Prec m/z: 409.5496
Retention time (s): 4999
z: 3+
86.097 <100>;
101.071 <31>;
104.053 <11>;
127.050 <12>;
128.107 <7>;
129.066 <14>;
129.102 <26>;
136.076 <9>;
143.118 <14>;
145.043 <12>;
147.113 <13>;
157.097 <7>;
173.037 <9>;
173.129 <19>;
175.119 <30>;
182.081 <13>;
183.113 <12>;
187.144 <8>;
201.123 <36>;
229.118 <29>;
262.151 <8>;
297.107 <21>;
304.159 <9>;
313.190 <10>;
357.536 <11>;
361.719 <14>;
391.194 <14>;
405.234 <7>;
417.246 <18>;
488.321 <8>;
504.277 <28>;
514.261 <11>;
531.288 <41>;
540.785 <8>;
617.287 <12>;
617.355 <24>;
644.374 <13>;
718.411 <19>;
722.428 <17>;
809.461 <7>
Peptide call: GAGTMSPHTVLR
Probability correct: 0.99
Elemental formula: C51H87N17O16S; Error: +2.6 ppm; Neutral mass: 1225.627 Da; Residues whose order the peaks leave open: G1-A2, G3-M5, T9-L11
Fragment ions:
- 175.12: y_1 +R
- 488.32: y_4 +TVL
- 313.19: y_5 2+ +H
- 722.43: y_6 +P
- 361.72: y_6 2+
- 809.46: y_7 +S
- 405.23: y_7 2+
- 129.07: b_2 +GA
- 540.79: y_10-H2O 2+
- 101.07: a_2
- 86.10: imm L/I
- 104.05: imm M

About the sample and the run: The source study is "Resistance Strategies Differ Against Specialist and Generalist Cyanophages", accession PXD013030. Experimental condition: organism: Synechococcus; treatment: cyanophage infection. Proteins were subjected to digestion with trypsin. Spectra from Q Exactive, fragmentation method HCD.